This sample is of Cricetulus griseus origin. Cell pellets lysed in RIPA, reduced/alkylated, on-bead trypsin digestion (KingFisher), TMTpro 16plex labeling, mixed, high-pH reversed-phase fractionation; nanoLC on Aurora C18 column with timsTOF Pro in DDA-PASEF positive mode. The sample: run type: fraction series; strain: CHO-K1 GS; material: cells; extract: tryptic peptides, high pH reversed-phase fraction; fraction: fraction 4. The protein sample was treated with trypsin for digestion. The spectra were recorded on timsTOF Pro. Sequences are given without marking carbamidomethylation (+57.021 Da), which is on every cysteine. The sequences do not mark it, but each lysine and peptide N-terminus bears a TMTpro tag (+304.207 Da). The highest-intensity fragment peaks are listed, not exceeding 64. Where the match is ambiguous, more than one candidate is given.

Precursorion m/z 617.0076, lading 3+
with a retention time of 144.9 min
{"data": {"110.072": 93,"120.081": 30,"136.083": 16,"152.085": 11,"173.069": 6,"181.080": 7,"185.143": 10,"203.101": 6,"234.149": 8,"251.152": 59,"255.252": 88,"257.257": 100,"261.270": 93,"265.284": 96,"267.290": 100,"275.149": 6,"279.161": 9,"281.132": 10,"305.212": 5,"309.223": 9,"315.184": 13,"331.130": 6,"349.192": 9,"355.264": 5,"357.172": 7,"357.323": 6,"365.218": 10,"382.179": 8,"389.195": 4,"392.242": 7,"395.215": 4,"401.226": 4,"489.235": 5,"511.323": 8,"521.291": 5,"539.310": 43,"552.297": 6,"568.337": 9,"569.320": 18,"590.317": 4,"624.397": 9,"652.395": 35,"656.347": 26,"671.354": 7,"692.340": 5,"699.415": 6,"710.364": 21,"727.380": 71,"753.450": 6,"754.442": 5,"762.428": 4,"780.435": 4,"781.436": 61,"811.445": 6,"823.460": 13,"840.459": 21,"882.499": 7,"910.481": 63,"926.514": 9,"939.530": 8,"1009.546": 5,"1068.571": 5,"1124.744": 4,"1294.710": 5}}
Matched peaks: 656.347 y6 | 727.380 y7 +A | 840.459 y8 +L | 939.530 y9 +V | 1068.571 y10 +E | 392.242 b1 +S | 539.310 b2 +F | 652.395 b3 +L | 781.436 b4 +E | 910.481 b5 +E | 1009.546 b6 +V | 382.179 y3-NH3 | 511.323 a2 | 624.397 a3 | 110.072 immonium H | 120.081 immonium F | 305.212 intact tag
Peptide: SFLEEVLASGLHSR (secure, 99%)
Modified residues: only the fixed ones
Monoisotopic mass: 1848.0066 Da
Cleavages seen: 8 of 13
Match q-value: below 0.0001
Observed mass: 1848.001 Da
Stretches of unproven order: S9-R14